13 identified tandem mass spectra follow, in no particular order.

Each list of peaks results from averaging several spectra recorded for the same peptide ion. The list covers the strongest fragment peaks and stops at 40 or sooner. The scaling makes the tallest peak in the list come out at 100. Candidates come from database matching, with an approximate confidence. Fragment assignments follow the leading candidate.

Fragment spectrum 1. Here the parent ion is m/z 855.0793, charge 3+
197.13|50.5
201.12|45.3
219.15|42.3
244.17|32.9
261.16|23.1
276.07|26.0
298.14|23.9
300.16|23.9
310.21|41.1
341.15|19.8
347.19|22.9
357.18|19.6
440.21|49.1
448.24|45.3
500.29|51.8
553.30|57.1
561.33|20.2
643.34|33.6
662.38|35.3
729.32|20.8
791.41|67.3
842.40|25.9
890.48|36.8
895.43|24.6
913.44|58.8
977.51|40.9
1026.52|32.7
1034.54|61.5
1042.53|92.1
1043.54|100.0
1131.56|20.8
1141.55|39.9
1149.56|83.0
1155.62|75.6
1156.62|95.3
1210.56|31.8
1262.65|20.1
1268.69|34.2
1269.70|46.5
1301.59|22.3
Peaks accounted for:
m/z 347.19: y3
m/z 448.24: y4
m/z 561.33: y5
m/z 662.38: y6
m/z 791.41: y7
m/z 890.48: y8
m/z 977.51: y9
m/z 1034.54: y10
m/z 1149.56: y11
m/z 1262.65: y12
m/z 729.32: b6
m/z 842.40: b7
m/z 913.44: b8
m/z 1026.52: b9
m/z 1141.55: b10
m/z 1301.59: b11
m/z 1131.56: y11-H2O
m/z 895.43: b8-H2O
m/z 219.15: a2
m/z 276.07: internal-DC(cam)
m/z 300.16: internal-ALD
Assignment: FVDEHTLALDC(cam)LDGSVETLTAEK (almost certain, 99%)
Modified residues: carbamidomethylation on C11
Elemental formula: C110H175N27O41S
Cleavages seen: 15 of 22
Order taken from the database: F1-T6, A21-K23

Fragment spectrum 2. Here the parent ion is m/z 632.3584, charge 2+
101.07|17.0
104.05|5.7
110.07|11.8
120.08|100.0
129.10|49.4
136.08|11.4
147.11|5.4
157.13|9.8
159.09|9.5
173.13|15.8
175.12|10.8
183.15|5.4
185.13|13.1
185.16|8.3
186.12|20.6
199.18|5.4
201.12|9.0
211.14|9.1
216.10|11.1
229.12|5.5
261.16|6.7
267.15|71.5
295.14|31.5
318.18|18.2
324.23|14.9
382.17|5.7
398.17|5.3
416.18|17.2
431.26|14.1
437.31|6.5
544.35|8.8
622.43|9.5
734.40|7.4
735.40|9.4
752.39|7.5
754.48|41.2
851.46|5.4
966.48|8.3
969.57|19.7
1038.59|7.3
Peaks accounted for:
m/z 261.16: y2
m/z 318.18: y3
m/z 431.26: y4
m/z 544.35: y5
m/z 754.48: y7
m/z 969.57: y9
m/z 295.14: b2
m/z 382.17: b3
m/z 267.15: a2
m/z 183.15: internal-PL-CO
m/z 186.12: internal-GK
m/z 211.14: internal-PL
m/z 216.10: internal-SQ
m/z 324.23: internal-PLL
m/z 437.31: internal-PLLL
m/z 622.43: internal-PLLLGK
m/z 101.07: Q immonium
m/z 120.08: F immonium
Assignment: FFSQPLLLGKN (almost certain, 99%)
Modified residues: none
Elemental formula: C61H94N14O15
Cleavages seen: 7 of 10
Order taken from the database: P5-L6, K10-N11

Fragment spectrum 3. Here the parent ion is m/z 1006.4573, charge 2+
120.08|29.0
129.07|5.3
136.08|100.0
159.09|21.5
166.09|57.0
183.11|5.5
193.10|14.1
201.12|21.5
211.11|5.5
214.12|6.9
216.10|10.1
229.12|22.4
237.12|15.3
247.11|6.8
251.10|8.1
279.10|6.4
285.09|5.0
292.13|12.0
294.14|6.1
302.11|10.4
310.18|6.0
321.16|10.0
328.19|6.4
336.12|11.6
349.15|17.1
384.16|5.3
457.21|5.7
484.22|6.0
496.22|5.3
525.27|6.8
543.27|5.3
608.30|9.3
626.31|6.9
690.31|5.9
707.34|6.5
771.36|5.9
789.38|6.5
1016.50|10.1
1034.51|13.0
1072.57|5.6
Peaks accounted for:
m/z 166.09: y1
m/z 237.12: y2
m/z 294.14: y3
m/z 457.21: y4
m/z 229.12: b2
m/z 328.19: b3
m/z 543.27: b5
m/z 1034.51: b9
m/z 211.11: b2-H2O
m/z 310.18: b3-H2O
m/z 525.27: b5-H2O
m/z 626.31: b6-H2O
m/z 789.38: b7-H2O
m/z 1016.50: b9-H2O
m/z 201.12: a2
m/z 129.07: internal-GA
m/z 214.12: internal-VN
m/z 216.10: internal-NT
m/z 251.10: internal-DY-CO
m/z 279.10: internal-DY
m/z 292.13: internal-YGA
m/z 302.11: internal-WD
m/z 336.12: internal-DYG
m/z 349.15: internal-GYGA
m/z 384.16: internal-YGY
m/z 120.08: F immonium
m/z 136.08: Y immonium
m/z 159.09: W immonium
Assignment: EVVNTTYNLWDYGYGAF (almost certain, 99%)
Modified residues: none
Elemental formula: C95H126N20O29
Cleavages seen: 8 of 16
Order taken from the database: E1-V2, N4-T5, T6-L9, W10-G13

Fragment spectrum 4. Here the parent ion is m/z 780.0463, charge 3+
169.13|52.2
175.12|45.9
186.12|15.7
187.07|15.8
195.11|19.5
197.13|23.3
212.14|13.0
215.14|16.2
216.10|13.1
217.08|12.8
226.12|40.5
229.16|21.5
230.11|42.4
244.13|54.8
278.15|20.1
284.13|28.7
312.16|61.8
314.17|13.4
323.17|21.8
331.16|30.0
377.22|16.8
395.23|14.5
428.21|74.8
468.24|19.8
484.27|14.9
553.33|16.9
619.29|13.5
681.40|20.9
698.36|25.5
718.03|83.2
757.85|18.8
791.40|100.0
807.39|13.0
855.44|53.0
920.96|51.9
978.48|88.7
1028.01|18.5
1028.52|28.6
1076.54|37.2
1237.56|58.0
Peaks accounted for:
m/z 175.12: y1
m/z 484.27: y7^2
m/z 698.36: y11^2
m/z 791.40: y13^2
m/z 855.44: y14^2
m/z 920.96: y15^2
m/z 978.48: y16^2
m/z 1028.01: y17^2
m/z 1076.54: y18^2
m/z 718.03: y18^3
m/z 187.07: b2
m/z 284.13: b3
m/z 312.16: internal-PVD
m/z 1028.52: y17^2 M+1
Assignment: GEPVDMKGEIGEEERWAIHR (highly likely, 90%)
Modified residues: none
Elemental formula: C100H156N30O33S
Cleavages seen: 9 of 19
Order taken from the database: G1-E2, G8-E9, I10-E13, E14-H19

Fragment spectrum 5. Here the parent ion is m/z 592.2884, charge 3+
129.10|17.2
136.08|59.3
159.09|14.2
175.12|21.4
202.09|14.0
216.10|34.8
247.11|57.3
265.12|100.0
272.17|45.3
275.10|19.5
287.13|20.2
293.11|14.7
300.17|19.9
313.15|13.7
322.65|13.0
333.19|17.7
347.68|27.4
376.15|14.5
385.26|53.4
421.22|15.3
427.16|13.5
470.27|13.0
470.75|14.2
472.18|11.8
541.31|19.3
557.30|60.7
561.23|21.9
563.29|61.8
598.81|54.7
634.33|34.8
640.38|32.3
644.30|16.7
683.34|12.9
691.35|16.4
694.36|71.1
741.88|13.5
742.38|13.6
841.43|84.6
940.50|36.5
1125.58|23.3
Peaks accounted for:
m/z 175.12: y1
m/z 272.17: y2
m/z 385.26: y3
m/z 557.30: y5
m/z 694.36: y6
m/z 347.68: y6^2
m/z 841.43: y7
m/z 421.22: y7^2
m/z 940.50: y8
m/z 470.75: y8^2
m/z 1125.58: y10
m/z 563.29: y10^2
m/z 598.81: y11^2
m/z 634.33: y12^2
m/z 691.35: y13^2
m/z 741.88: y14^2
m/z 293.11: b2
m/z 275.10: b2-H2O
m/z 376.15: b3-H2O
m/z 561.23: b5-H2O
m/z 265.12: a2
m/z 216.10: internal-TN
m/z 287.13: internal-TNA
m/z 136.08: Y immonium
m/z 742.38: y14^2 M+1
Assignment: EYTNAAGQVFHGDIPR (almost certain, 99%)
Modified residues: none
Elemental formula: C78H115N23O25
Cleavages seen: 12 of 15
Order taken from the database: E1-Y2, G7-Q8, G12-D13

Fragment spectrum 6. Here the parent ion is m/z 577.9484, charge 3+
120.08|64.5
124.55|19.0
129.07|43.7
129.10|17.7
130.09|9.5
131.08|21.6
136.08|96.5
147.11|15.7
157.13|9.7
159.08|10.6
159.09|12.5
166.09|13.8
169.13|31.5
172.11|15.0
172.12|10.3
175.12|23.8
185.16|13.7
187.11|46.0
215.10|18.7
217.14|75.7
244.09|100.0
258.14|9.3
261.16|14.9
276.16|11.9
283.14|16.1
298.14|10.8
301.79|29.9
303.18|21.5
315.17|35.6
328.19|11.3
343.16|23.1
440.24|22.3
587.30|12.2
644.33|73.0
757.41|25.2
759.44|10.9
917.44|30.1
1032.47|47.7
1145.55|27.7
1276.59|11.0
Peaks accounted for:
m/z 175.12: y1
m/z 303.18: y2
m/z 440.24: y3
m/z 644.33: y5
m/z 757.41: y6
m/z 917.44: y7
m/z 1032.47: y8
m/z 1276.59: y10
m/z 129.07: b2
m/z 244.09: b3
m/z 343.16: b4
m/z 315.17: a4
m/z 187.11: internal-DV-CO
m/z 215.10: internal-DV
m/z 328.19: internal-DVI
m/z 120.08: F immonium
Assignment: GADVIMLDC(cam)LGFHQR (almost certain, 99%)
Modified residues: carbamidomethylation on C9
Elemental formula: C74H118N22O22S2
Cleavages seen: 11 of 14
Order taken from the database: G1-A2, M6-L7, G11-F12

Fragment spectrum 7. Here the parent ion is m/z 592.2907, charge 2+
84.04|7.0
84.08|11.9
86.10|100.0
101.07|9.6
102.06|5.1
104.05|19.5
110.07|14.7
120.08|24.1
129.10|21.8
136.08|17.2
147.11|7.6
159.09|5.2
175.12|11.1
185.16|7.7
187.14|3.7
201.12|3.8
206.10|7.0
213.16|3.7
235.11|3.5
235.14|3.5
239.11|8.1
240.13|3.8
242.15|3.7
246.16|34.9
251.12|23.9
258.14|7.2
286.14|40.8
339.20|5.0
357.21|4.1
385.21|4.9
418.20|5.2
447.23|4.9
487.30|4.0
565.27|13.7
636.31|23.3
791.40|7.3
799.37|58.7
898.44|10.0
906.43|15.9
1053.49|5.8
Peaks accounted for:
m/z 175.12: y1
m/z 246.16: y2
m/z 418.20: y4
m/z 565.27: y5
m/z 636.31: y6
m/z 799.37: y7
m/z 898.44: y8
m/z 286.14: b3
m/z 385.21: b4
m/z 258.14: a3
m/z 357.21: a4
m/z 185.16: internal-LV-CO
m/z 213.16: internal-LV
m/z 235.11: internal-YA
m/z 86.10: L/I immonium
m/z 120.08: F immonium
m/z 136.08: Y immonium
Assignment: GDLVYAFGDAR (almost certain, 99%)
Modified residues: none
Elemental formula: C53H78N14O17
Cleavages seen: 7 of 10
Order taken from the database: G1-L3, G8-D9

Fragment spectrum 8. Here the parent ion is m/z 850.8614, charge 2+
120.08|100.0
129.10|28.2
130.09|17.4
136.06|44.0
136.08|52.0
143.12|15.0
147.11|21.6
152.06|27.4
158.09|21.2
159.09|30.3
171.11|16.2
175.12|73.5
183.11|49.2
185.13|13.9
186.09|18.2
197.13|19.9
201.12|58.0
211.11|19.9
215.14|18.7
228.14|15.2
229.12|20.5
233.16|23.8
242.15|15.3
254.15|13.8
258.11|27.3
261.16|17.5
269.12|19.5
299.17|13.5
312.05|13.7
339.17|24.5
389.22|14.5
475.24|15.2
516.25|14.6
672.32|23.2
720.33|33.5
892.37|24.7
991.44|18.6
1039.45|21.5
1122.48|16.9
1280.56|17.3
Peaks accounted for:
m/z 175.12: y1
m/z 475.24: y4
m/z 720.33: y7
m/z 892.37: y9
m/z 1039.45: y10
m/z 229.12: b2
m/z 158.09: y1-NH3
m/z 1122.48: y11-CH4SO
m/z 1280.56: y13-CH4SO
m/z 211.11: b2-H2O
m/z 339.17: b3-H2O
m/z 201.12: a2
m/z 186.09: internal-QG
m/z 228.14: internal-VQ
m/z 120.08: F immonium
m/z 159.09: W immonium
Assignment: EVQGTM(ox)FGDGGMGGWR (highly likely, 90%)
Modified residues: oxidation on M6
Elemental formula: C71H105N21O24S2
Cleavages seen: 6 of 15
Order taken from the database: E1-V2, Q3-M6, G8-D9, G10-M12, G13-W15

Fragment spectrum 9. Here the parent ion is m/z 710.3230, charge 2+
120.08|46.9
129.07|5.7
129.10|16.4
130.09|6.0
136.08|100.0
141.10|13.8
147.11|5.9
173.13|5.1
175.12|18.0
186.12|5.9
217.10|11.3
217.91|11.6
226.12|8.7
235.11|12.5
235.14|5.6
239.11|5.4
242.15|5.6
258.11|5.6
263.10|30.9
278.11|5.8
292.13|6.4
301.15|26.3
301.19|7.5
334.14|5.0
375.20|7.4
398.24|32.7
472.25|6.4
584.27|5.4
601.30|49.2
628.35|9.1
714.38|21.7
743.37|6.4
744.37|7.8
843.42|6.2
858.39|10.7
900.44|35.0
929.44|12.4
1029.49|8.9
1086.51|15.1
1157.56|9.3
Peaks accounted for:
m/z 175.12: y1
m/z 375.20: y3
m/z 601.30: y5
m/z 714.38: y6
m/z 843.42: y7
m/z 900.44: y8
m/z 1029.49: y9
m/z 1086.51: y10
m/z 1157.56: y11
m/z 263.10: b2
m/z 334.14: b3
m/z 584.27: y5-NH3
m/z 235.11: a2
m/z 129.07: internal-AG
m/z 258.11: internal-AGE
m/z 120.08: F immonium
Assignment: FDAGEGELPEAER (almost certain, 99%)
Modified residues: none
Elemental formula: C60H90N16O24
Cleavages seen: 9 of 12
Order taken from the database: F1-D2, P9-E10, A11-E12

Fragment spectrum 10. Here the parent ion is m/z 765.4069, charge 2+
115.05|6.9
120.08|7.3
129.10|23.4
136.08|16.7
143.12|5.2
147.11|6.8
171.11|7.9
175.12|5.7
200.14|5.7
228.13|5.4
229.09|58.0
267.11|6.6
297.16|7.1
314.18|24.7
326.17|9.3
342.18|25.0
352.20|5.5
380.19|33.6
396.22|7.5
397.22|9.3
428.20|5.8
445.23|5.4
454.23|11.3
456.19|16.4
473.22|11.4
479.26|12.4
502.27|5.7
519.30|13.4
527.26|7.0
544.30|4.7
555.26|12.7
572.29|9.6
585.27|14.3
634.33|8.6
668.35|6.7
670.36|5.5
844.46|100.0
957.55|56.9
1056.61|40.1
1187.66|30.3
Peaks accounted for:
m/z 147.11: y1
m/z 519.30: y4
m/z 634.33: y5
m/z 844.46: y7
m/z 957.55: y8
m/z 1056.61: y9
m/z 1187.66: y10
m/z 115.05: b2
m/z 129.10: y1-H2O
m/z 502.27: y4-NH3
m/z 456.19: b5-H2O
m/z 555.26: b6-H2O
m/z 668.35: b7-H2O
m/z 326.17: internal-PLD
m/z 454.23: internal-PLDQ
m/z 585.27: internal-PLDQM
Assignment: GGN(deam)LMVLPLDQMLK (almost certain, 98%)
Modified residues: deamidation on N3
Elemental formula: C67H116N16O20S2
Cleavages seen: 8 of 13
Order taken from the database: N3-L4, P8-L9, Q11-L13

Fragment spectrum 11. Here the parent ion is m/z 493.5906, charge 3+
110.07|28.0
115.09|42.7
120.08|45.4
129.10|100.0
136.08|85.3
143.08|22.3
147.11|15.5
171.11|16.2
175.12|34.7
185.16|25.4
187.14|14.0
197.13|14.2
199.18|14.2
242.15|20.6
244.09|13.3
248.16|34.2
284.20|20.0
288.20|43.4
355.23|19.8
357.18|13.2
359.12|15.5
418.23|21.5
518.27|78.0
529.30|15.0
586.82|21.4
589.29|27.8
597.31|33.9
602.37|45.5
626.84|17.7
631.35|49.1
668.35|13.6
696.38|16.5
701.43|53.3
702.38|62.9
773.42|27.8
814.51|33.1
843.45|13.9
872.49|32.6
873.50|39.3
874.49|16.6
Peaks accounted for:
m/z 175.12: y1
m/z 288.20: y2
m/z 597.31: y5
m/z 696.38: y6
m/z 843.45: y7
m/z 110.07: H immonium
m/z 120.08: F immonium
Assignment: FKVTC(cam)FVGHDIR (highly likely, 90%)
Modified residues: carbamidomethylation on C5
Elemental formula: C67H103N19O17S
Cleavages seen: 5 of 11
Order taken from the database: F1-C5, G8-D10

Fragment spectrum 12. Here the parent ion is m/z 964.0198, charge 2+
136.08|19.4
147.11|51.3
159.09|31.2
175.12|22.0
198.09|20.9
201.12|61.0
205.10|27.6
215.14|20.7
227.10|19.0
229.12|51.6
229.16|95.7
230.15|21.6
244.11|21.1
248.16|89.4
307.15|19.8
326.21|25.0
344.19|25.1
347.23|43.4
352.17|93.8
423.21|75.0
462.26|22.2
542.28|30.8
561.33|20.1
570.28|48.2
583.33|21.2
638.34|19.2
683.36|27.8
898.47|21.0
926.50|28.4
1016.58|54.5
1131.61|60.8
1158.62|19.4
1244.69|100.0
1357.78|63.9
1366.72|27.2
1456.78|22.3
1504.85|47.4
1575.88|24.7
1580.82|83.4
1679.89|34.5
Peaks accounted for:
m/z 147.11: y1
m/z 248.16: y2
m/z 347.23: y3
m/z 462.26: y4
m/z 561.33: y5
m/z 1016.58: y9
m/z 1131.61: y10
m/z 1244.69: y11
m/z 1357.78: y12
m/z 1504.85: y13
m/z 1575.88: y14
m/z 205.10: b2
m/z 352.17: b3
m/z 423.21: b4
m/z 570.28: b5
m/z 683.36: b6
m/z 1366.72: b12
m/z 1580.82: b14
m/z 1679.89: b15
m/z 230.15: y2-H2O
m/z 926.50: y16-H2O^2
m/z 542.28: a5
m/z 201.12: internal-VT
m/z 229.12: internal-LD
Assignment: GFFAFILDALRDVDVTK (almost certain, 99%)
Modified residues: none
Elemental formula: C91H139N21O25
Cleavages seen: 12 of 16
Order taken from the database: G1-F2, A9-D12

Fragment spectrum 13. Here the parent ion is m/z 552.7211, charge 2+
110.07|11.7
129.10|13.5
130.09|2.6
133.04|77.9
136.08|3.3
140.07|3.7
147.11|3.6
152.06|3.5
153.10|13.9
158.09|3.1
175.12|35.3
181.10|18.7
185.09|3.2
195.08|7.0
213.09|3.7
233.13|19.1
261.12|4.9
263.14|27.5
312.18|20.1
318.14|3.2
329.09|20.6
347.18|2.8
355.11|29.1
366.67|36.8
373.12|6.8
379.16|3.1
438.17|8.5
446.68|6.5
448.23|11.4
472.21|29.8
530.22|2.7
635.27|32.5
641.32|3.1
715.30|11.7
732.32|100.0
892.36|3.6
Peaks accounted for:
m/z 175.12: y1
m/z 312.18: y2
m/z 472.21: y3
m/z 635.27: y4
m/z 318.14: y4^2
m/z 732.32: y5
m/z 366.67: y5^2
m/z 892.36: y6
m/z 446.68: y6^2
m/z 213.09: b2
m/z 373.12: b3
m/z 158.09: y1-NH3
m/z 715.30: y5-NH3
m/z 438.17: y6-NH3^2
m/z 195.08: b2-H2O
m/z 355.11: b3-H2O
m/z 185.09: a2
m/z 233.13: internal-PY-CO
m/z 261.12: internal-PY
m/z 110.07: H immonium
m/z 133.04: C(cam) immonium
m/z 136.08: Y immonium
Assignment: E(pyro)TC(cam)PYC(cam)HR (almost certain, 99%)
Modified residues: cyclisation to pyroglutamate on E1, carbamidomethylation on C3 and carbamidomethylation on C6
Elemental formula: C45H65N15O14S2
Cleavages seen: 6 of 7
Order taken from the database: E1-T2

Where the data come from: The origin of the sample is Escherichia coli. The fragments were produced by HCD.